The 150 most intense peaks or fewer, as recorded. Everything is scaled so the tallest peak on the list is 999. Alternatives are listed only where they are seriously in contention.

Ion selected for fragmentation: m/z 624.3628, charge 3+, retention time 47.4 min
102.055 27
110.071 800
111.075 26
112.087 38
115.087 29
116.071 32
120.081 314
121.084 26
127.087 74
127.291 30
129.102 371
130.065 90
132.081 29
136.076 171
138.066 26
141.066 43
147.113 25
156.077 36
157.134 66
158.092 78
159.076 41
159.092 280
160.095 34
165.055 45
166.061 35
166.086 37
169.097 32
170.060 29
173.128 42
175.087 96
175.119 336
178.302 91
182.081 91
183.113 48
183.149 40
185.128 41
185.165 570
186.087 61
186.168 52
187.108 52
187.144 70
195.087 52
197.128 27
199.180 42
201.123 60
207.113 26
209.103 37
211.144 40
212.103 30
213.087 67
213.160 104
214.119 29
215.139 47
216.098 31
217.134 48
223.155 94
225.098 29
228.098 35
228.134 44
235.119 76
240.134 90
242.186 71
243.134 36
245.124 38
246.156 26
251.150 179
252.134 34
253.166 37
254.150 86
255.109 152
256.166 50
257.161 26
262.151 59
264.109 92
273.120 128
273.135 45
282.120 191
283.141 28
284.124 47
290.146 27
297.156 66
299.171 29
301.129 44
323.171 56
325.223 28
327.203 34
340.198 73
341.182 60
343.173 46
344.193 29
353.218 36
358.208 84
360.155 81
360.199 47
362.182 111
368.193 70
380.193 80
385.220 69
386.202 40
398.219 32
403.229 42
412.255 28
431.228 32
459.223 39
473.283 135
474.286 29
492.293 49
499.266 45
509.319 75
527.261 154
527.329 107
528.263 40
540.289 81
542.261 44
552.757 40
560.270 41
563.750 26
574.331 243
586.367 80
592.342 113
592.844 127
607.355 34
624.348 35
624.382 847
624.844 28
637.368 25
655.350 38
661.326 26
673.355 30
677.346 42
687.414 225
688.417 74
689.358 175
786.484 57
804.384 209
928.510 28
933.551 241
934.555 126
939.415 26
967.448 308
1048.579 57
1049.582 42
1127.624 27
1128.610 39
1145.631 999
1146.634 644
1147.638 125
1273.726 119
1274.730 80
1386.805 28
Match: LVGGASLKPDFVTIINAR
ID confidence: 99%
Other candidates: none close
PTMs: none | Elemental formula: C85H143N23O24 | Calculated mass: 1870.0676 Da | Explained intensity: 38% | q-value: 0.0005 | Precursor neutral mass: 1870.067 Da | Peptide ends: one end was not made by the enzyme | Order not fixed by the main ion series: L1-V2, A5-S6
Peaks accounted for: immonium R-NH3 112.087 | immonium F 120.081 | immonium F M+1 121.084 | y1-NH3 158.092 | y1 175.119 | a2 185.165 | internal-GGA 186.087 | a2 M+1 186.168 | b2 213.160 | internal-VGG 214.119 | internal-GAS 216.098 | a3 242.186 | y2 246.156 | internal-GGAS 273.120 | internal-INA 299.171 | b4 327.203 | internal-KPD 341.182 | y3-NH3 343.173 | internal-PDF 360.155 | y3 360.199 | b9^2+ 412.255 | internal-PDFV 459.223 | y4 473.283 | y4 M+1 474.286 | internal-PDFVT 560.270 | y5 586.367 | y11^2+ 637.368 | internal-PDFVTI 673.355 | y6 687.414 | y6 M+1 688.417 | y7 786.484 | y8 933.551 | y8 M+1 934.555 | y9 1048.579 | y9 M+1 1049.582 | y10-H2O 1127.624 | y10-NH3 1128.610 | y10 1145.631 | y10 M+1 1146.634 | y10 M+2 1147.638 | y11 1273.726 | y11 M+1 1274.730 | y12 1386.805

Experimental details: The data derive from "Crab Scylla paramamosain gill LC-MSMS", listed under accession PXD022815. The analysed material came from Scylla paramamosain. Enzyme: trypsin. Acquisition: HCD on Orbitrap Fusion Lumos.